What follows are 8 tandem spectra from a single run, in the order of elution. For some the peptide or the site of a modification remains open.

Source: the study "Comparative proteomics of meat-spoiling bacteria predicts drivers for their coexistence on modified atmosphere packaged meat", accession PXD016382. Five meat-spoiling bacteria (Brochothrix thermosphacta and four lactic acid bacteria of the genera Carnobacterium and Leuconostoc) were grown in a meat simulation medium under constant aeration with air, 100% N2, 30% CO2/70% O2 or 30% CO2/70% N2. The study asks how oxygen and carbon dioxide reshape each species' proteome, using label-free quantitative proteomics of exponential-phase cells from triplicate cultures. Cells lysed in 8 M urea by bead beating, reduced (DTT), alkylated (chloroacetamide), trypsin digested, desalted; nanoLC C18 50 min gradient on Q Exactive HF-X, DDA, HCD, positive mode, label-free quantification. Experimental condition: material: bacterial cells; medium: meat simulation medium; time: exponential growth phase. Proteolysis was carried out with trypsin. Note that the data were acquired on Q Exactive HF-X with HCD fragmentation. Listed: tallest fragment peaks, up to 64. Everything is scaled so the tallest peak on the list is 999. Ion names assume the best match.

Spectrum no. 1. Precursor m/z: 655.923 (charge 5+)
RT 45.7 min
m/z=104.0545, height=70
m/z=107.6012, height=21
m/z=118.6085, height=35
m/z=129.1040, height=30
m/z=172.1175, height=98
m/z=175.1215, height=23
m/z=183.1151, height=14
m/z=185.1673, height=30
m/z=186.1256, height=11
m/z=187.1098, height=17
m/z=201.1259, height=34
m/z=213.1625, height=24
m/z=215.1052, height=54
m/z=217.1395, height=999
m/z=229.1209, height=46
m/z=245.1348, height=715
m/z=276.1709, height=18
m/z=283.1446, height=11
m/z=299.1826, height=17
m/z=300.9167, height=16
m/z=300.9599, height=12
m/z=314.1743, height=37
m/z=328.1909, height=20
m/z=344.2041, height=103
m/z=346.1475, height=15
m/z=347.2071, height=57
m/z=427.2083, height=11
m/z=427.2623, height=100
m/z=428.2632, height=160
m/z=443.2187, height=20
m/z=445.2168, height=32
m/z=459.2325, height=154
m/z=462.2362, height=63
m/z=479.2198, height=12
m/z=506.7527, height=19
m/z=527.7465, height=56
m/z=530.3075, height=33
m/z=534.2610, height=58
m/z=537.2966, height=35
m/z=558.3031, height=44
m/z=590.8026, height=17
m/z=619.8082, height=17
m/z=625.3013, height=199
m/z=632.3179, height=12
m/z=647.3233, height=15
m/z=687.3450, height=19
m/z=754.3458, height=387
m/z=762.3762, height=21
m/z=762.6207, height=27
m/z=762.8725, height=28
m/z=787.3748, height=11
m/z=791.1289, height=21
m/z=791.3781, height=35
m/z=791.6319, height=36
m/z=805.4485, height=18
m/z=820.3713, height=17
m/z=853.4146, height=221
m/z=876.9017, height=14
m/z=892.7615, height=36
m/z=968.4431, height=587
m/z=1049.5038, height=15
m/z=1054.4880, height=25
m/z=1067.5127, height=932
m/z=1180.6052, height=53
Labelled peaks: y1 +R = 175.1215; y7 = 820.3713; y8^2 +H = 479.2198; y9 +P = 1054.4880; y9^2 = 527.7465; y11^2 +LA = 619.8082; y24^3 = 892.7615; b2 +LD = 229.1209; a2 = 201.1259; Imm-M = 104.0545
First choice: LDANGKPTTELNDKGGYFDLAPHDMGENVR with an M+1 precursor (45%); else LDAN[+0.9840]GKPTTELNDKGGYFDLAPHDMGENVR (10%)
The 1 Da shift has two readings: isotope or deamidation.

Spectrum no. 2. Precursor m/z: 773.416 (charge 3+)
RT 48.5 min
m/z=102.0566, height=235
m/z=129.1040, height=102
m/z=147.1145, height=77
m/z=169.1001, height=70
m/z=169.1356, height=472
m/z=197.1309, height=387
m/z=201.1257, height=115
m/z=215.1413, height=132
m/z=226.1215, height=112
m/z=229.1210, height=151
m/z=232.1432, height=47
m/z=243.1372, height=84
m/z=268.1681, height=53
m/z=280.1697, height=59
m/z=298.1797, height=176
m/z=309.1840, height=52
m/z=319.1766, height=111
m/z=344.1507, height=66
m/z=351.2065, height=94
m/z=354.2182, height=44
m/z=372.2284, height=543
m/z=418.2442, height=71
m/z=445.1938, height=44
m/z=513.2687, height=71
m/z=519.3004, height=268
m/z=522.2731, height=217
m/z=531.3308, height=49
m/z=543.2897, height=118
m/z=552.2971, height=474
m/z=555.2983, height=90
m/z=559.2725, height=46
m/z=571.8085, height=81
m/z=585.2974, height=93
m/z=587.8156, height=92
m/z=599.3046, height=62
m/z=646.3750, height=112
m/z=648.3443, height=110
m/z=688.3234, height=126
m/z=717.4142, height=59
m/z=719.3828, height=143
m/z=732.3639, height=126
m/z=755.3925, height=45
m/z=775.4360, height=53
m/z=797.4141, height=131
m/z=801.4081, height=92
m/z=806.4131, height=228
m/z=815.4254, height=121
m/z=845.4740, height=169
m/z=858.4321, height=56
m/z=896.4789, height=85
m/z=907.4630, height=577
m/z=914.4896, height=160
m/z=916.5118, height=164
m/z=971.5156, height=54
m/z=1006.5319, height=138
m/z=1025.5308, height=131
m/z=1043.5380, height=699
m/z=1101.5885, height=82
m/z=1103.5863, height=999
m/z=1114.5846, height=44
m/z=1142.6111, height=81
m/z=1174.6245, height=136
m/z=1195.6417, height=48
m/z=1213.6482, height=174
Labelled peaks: y1 +K = 147.1145; y3 +PQ = 372.2284; y4 +F = 519.3004; y5 +E = 648.3443; y6 +A = 719.3828; y7 +S = 806.4131; y8 +T = 907.4630; y9 +V = 1006.5319; y10 +P = 1103.5863; y10^2 = 552.2971; y11 +A = 1174.6245; y11^2 = 587.8156; b2 +EI = 243.1372; b7 = 815.4254; b8 +V = 914.4896; b9 +E = 1043.5380; b9^2 = 522.2731; b10 +V = 1142.6111; b10^2 = 571.8085; b11 +A = 1213.6482; y1-H2O = 129.1040; y3-H2O = 354.2182; y10-H2O^2 = 543.2897; b7-H2O = 797.4141; b8-H2O = 896.4789; b9-H2O = 1025.5308; b9-H2O^2 = 513.2687; b11-H2O = 1195.6417; a1 = 102.0566; a2 = 215.1413; int(AP) = 169.1001; int(PV-CO) = 169.1356; int(PV) = 197.1309; int(VT) = 201.1257; int(PQ) = 226.1215; int(VE) = 229.1210; int(VAP) = 268.1681; int(PVT-H2O) = 280.1697; int(PVT) = 298.1797; int(DVE) = 344.1507; int(PVTSAE) = 585.2974
First choice: EILKDTDVEVAPVTSAEFPQK with an M+2 precursor (99%)

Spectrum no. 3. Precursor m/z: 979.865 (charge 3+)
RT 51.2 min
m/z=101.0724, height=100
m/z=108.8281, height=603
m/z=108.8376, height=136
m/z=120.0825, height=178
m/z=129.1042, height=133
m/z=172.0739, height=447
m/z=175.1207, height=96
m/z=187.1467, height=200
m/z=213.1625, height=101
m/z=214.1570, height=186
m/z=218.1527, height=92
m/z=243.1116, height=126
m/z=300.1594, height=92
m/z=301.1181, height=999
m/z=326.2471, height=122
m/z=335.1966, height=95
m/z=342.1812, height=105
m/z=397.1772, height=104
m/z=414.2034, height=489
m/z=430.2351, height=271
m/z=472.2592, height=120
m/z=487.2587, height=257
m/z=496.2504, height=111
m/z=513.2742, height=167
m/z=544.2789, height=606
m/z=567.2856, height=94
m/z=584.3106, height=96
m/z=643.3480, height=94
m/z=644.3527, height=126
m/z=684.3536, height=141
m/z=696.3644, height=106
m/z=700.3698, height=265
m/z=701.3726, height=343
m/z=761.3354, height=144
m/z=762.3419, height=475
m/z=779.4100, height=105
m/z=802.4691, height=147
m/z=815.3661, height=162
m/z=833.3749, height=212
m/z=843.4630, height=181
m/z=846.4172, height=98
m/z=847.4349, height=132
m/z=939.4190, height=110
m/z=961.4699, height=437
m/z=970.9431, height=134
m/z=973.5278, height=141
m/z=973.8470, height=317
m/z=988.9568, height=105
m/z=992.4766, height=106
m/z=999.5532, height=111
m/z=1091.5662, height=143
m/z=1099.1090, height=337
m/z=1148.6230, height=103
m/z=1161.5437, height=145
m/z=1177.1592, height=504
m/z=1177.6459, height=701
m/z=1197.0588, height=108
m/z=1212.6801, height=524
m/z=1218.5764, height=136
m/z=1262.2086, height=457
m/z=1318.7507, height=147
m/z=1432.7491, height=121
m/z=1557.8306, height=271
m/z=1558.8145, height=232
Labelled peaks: y1 +R = 175.1207; y6 = 802.4691; y13 = 1557.8306; y13^2 = 779.4100; y14^2 +K = 843.4630; y17^2 +NVV = 999.5532; y19^2 +AQ = 1099.1090; y20^2 +V = 1148.6230; y21^2 +G = 1177.1592; y22^2 +A = 1212.6801; y23^2 +V = 1262.2086; y24^2 +I = 1318.7507; b2 +NG = 172.0739; b3 +E = 301.1181; b4 +I = 414.2034; b5 +V = 513.2742; b6 +A = 584.3106; b4-NH3 = 397.1772; b5-NH3 = 496.2504; b6-NH3 = 567.2856; prec-H2O^3 = 973.5278; prec-NH3^3 = 973.8470; int(GEI) = 300.1594; int(QNV) = 342.1812; Imm-Q = 101.0724
First choice: NGEIVAGVAQNVVKPTENNTVYTLHLR with an M+1 precursor (90%)

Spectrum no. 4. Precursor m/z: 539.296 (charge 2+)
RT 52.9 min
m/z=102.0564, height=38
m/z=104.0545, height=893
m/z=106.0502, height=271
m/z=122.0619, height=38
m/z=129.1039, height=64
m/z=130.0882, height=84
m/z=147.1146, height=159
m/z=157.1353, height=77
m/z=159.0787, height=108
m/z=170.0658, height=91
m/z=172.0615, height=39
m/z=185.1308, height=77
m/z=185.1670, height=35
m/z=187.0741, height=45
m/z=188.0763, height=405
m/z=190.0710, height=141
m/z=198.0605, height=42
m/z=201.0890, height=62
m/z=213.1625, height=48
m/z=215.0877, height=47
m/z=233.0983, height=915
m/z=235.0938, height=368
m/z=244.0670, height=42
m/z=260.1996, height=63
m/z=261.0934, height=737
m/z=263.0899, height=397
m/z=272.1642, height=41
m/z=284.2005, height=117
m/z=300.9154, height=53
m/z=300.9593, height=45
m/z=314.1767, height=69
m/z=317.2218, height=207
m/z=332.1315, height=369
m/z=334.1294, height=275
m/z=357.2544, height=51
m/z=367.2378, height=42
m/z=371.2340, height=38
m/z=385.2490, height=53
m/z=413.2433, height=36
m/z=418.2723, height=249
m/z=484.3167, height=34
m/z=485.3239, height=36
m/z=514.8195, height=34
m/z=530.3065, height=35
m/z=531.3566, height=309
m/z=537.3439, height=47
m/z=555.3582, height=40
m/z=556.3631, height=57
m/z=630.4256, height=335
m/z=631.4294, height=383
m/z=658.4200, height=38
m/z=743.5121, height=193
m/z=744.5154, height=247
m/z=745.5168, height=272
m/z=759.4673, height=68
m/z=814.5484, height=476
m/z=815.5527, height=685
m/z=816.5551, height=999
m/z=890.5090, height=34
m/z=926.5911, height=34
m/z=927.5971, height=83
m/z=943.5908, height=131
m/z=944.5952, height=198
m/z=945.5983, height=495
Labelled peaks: y1 +K = 147.1146; y2 +L = 260.1996; y6 = 658.4200; y7 +T = 759.4673; y8 +M = 890.5090; b2 +DA = 187.0741; y1-H2O = 129.1039; y1-NH3 = 130.0882; y7-H2O^2 = 371.2340; a2 = 159.0787; Imm-M = 104.0545
First choice: DAMTDLAVLK with an M+1 precursor (70%)

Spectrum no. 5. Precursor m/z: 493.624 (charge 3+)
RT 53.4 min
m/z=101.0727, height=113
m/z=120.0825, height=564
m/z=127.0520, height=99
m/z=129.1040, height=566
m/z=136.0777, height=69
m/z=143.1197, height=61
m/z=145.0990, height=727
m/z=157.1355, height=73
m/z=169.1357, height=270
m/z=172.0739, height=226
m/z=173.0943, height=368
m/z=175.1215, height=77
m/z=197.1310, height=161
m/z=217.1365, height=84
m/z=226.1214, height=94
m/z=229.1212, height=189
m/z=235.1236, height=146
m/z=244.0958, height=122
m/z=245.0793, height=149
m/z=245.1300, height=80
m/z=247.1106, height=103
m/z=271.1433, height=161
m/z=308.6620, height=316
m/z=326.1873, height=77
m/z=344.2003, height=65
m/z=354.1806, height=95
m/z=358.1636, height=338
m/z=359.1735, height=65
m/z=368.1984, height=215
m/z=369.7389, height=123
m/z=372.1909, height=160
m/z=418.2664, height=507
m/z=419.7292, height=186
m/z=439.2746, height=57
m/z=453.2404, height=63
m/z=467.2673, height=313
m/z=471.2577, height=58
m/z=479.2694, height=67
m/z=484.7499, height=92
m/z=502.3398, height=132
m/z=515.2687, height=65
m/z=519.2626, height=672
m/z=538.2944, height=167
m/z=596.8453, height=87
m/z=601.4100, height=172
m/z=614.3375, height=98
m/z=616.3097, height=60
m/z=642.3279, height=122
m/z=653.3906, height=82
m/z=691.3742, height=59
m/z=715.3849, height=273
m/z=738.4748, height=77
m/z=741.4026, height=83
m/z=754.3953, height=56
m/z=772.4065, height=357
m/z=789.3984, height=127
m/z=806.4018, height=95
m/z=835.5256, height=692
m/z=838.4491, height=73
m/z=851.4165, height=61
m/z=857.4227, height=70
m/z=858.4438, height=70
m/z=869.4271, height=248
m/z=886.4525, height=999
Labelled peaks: y1 +R = 175.1215; y4 +ILT = 502.3398; y5 +V = 601.4100; y6 +H = 738.4748; y6^2 = 369.7389; y7 +P = 835.5256; y7^2 = 418.2664; y10^2 +DEI = 596.8453; y11^2 +L = 653.3906; b2 +TA = 173.0943; a2 = 145.0990; int(LDE) = 358.1636
First choice: TALDEIPHVILTR with an M+1 precursor (99%)

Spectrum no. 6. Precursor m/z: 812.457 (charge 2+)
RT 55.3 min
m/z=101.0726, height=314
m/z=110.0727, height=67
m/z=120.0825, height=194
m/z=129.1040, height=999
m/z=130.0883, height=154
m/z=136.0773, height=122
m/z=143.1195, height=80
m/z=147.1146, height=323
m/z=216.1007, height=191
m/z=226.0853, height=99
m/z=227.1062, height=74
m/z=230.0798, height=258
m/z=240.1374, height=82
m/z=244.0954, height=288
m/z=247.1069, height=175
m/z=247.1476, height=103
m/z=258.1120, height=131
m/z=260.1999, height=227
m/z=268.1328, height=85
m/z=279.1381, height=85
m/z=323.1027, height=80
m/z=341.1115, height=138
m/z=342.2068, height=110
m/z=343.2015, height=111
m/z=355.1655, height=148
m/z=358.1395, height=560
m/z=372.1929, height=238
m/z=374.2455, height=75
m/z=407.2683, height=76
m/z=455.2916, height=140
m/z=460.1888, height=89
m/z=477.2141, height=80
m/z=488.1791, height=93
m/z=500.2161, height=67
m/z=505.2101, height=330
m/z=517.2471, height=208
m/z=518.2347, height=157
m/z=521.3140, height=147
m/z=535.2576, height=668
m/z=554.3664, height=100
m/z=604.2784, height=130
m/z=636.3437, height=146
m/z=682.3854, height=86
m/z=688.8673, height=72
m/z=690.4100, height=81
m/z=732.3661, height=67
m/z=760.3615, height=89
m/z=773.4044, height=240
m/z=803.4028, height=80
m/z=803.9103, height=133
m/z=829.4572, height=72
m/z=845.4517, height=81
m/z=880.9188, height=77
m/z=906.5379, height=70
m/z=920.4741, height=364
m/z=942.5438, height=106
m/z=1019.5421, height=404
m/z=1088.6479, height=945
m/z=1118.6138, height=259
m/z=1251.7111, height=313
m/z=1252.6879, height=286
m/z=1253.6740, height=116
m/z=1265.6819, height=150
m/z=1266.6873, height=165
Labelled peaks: y1 +K = 147.1146; y2 +L = 260.1999; y3 +F = 407.2683; y9 = 1088.6479; y10 +Y = 1251.7111; y11^2 +K = 690.4100; b2 +NE = 244.0954; b3 +K = 372.1929; b4 +Y = 535.2576; y1-H2O = 129.1040; y1-NH3 = 130.0883; b2-H2O = 226.0853; b3-NH3 = 355.1655; b4-H2O = 517.2471; b4-NH3 = 518.2347; a2 = 216.1007; int(LTQ) = 343.2015; int(LFL) = 374.2455; int(PELTQL) = 682.3854; Imm-Q = 101.0726; Imm-F = 120.0825; Imm-Y = 136.0773
First choice: NEKYPELTQLFLK with an M+1 precursor (99%)

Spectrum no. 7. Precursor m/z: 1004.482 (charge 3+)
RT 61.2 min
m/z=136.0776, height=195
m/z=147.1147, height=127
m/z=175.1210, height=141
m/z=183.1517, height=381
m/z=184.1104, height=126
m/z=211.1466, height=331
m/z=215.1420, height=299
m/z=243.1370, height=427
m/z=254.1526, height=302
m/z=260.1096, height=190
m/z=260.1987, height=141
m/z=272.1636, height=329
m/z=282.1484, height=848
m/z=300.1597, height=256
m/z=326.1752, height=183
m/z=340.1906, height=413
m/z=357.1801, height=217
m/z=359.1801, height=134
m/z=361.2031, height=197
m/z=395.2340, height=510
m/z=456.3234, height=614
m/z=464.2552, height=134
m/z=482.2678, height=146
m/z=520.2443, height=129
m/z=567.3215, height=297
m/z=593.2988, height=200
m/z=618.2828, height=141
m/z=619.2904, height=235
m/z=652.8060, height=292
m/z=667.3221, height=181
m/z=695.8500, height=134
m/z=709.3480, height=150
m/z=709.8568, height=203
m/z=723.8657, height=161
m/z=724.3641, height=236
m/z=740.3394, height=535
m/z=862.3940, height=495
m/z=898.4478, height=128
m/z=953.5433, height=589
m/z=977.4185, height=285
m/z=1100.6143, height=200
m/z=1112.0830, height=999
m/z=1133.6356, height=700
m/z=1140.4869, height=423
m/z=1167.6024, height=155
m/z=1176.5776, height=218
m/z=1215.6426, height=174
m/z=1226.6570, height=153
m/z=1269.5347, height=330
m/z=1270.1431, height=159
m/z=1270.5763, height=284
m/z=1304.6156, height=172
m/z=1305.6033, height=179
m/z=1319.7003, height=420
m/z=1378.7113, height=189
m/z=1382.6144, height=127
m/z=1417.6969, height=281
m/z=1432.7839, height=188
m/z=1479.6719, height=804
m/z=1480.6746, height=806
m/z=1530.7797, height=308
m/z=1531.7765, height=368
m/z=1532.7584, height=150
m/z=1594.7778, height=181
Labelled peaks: y1 +R = 175.1210; y2 +W = 361.2031; y4 +EE = 619.2904; y6 +GW = 862.3940; y7 +D = 977.4185; y8 +Y = 1140.4869; y9 +E = 1269.5347; y10 +L = 1382.6144; y11 +P = 1479.6719; y11^2 = 740.3394; b2 +LE = 243.1370; b3 +N = 357.1801; b4 +Y = 520.2443; b10 = 1304.6156; b10^2 = 652.8060; b11 +L = 1417.6969; b11^2 = 709.3480; b12 +L = 1530.7797; a2 = 215.1420; int(PLE) = 340.1906; int(PLEYD) = 618.2828; Imm-Y = 136.0776; y11 M+1 = 1480.6746; b12 M+1 = 1531.7765
First choice: LENYINEHYQLLPLEYDGWEEWR with an M+2 precursor (99%)

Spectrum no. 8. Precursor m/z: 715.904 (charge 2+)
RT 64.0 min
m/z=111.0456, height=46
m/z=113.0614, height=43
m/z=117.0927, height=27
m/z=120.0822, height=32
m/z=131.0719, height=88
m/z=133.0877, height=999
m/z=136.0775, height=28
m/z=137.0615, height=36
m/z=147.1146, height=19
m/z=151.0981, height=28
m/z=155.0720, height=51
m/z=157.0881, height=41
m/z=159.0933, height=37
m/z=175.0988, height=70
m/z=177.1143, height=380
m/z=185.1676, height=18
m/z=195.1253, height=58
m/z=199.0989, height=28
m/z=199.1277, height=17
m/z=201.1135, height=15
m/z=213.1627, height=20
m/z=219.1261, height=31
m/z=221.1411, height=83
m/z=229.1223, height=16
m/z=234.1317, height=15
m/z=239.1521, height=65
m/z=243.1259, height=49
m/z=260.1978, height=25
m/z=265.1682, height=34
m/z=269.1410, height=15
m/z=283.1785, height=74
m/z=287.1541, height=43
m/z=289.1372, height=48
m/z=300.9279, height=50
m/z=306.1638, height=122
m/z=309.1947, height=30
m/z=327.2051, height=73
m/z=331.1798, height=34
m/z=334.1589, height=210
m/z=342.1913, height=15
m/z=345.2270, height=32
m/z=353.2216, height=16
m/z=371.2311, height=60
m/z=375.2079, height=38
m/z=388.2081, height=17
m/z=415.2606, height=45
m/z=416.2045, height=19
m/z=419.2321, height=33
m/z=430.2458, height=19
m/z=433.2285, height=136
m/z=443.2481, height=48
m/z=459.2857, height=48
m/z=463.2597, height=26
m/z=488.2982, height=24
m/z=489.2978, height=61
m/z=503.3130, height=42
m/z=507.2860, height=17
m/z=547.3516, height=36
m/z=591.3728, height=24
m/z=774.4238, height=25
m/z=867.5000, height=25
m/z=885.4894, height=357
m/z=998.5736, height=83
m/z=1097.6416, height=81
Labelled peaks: y3 +LGR = 345.2270; y8 = 885.4894; y8^2 = 443.2481; y9 +L = 998.5736; y10 +V = 1097.6416; b2 +WF = 334.1589; b3 +V = 433.2285; a2 = 306.1638; Imm-F = 120.0822; Imm-W = 159.0933
First choice: WFVLPQLSDLGR (50%)